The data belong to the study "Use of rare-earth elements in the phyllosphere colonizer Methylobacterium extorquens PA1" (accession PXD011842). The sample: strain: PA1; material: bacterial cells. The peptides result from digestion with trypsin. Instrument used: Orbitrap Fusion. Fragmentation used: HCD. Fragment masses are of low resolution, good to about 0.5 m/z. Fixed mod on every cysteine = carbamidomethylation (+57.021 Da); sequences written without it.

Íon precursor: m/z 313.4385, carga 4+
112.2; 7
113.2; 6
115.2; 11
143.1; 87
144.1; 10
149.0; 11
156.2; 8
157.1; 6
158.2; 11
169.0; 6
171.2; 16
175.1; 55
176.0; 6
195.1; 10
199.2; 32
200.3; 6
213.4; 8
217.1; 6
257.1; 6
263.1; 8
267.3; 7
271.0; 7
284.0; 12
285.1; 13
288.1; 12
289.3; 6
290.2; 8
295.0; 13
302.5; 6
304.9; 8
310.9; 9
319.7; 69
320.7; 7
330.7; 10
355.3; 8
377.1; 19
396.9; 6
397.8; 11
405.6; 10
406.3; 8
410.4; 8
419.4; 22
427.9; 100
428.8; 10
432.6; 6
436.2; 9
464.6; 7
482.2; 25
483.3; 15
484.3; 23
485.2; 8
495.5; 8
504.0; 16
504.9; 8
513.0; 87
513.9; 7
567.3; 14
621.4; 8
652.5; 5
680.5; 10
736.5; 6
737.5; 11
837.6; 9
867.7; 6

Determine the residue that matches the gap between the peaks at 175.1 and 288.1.
That is a gap of 113.0, so it matches leucine or isoleucine (L/I) (residue mass 113.1).

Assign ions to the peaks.
175.1: y1 +R
288.1: y2 +L
319.7: y5^2 +RGH
377.1: y6^2 +D
427.9: y7^2 +T
484.3: y8^2 +L
513.0: y9^2 +G
284.0: b3 +LLG
199.2: a2
482.2: y4 or b9^2

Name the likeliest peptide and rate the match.
LLGLTDRGHLR
Confidence: 0.99

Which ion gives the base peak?
The ion at m/z 427.9 is y7^2, corresponding to the last 7 residues (TDRGHLR), charge 2+.